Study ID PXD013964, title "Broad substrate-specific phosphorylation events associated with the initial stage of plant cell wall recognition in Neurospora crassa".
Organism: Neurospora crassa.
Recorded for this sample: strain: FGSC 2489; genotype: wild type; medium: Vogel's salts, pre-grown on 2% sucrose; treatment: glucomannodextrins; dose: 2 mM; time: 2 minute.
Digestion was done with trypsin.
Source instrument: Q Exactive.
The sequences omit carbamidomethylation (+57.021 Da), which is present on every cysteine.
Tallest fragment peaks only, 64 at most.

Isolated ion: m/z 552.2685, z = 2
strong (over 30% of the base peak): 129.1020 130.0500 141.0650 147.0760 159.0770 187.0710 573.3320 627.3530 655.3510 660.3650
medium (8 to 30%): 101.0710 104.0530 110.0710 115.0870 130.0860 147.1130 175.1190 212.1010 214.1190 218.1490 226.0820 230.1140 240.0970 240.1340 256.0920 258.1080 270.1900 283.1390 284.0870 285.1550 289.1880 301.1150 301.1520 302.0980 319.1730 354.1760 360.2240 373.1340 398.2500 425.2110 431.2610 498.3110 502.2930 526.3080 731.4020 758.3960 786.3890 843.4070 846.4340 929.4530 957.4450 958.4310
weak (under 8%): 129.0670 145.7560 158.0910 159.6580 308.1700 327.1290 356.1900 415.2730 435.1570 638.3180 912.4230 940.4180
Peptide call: ADADASAAAAAAK (99%)
Modified residues: none
Elemental formula: C44H74N14O19
Calculated mass: 1102.5255 Da
Matched intensity: 44%
Backbone bonds with an ion: 11 of 12
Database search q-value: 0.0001
Protein's organism: Neurospora crassa
Precursor neutral mass: 1102.522 Da
Order taken from the database: A1-D2
Annotation: 129.10 is y(1)-H2O | 130.09 is y(1)-NH3 | 147.11 is y(1) | 159.08 is a(2) | 187.07 is b(2) | 214.12 is AAA internal | 218.15 is y(2) | 230.11 is a(3) | 240.10 is b(3)-H2O | 258.11 is b(3) | 285.16 is AAAA internal | 289.19 is y(3) | 301.15 is ASAA internal | 302.10 is DAD internal | 360.22 is y(4) | 373.13 is b(4) | 431.26 is y(5) | 502.29 is y(6) | 573.33 is y(7) | 660.37 is y(8) | 731.40 is y(9) | 846.43 is y(10)